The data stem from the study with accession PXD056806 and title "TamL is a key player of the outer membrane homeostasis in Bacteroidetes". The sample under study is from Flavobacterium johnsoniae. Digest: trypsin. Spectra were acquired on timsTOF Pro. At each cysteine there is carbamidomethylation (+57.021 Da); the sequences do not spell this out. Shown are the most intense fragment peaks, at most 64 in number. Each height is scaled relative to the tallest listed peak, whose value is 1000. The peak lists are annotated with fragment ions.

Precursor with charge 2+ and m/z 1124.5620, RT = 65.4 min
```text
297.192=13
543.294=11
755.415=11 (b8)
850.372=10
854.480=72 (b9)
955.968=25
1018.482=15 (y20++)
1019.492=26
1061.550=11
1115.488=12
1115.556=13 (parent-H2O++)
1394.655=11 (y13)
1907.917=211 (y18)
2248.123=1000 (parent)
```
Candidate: LVGAPPGYVGYDEGGQLTEAVR
Confidence: 0.60
Neutral mass: 2247.109 Da